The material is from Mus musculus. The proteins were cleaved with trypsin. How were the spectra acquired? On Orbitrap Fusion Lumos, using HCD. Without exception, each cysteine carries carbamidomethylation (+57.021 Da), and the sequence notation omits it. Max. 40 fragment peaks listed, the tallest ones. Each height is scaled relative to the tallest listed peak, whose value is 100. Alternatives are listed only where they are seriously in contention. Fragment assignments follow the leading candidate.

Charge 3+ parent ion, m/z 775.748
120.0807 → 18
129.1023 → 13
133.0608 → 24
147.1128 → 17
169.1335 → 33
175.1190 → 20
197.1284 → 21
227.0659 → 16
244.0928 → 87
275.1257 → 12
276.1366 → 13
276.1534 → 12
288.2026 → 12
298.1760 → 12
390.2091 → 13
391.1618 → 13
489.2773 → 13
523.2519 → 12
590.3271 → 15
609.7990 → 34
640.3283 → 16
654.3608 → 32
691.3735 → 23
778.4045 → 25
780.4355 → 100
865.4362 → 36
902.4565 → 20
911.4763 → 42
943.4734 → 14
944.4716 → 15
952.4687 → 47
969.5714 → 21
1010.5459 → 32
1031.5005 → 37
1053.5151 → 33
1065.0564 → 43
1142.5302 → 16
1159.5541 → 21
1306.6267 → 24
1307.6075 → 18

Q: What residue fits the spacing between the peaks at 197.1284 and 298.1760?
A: The interval measures 101.0476 and matches threonine (T), residue mass 101.0477.

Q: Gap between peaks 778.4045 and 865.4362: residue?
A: The match is serine (S): gap 87.0317, residue mass 87.0320.

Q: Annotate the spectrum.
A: 175.1190 y1 +R, 390.2091 y4 +GSA, 489.2773 y5 +V, 590.3271 y6 +T, 691.3735 y7 +T, 778.4045 y8 +S, 865.4362 y9 +S, 952.4687 y10 +S, 1053.5151 y11 +T, 1065.0564 y21^2, 197.1284 b2 +PV, 298.1760 b3 +T, 969.5714 b9, 169.1335 a2

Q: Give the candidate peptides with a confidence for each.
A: PVTVTRTTITTTTSSSTTVGSAR [firm]
Probably mixed in: ENPSLVMPPKPADR, charge 2, m/z 775.90; its peaks: 244.0928 b2, 640.3283 b6, 780.4355 y7, 911.4763 y8, 1010.5459 y9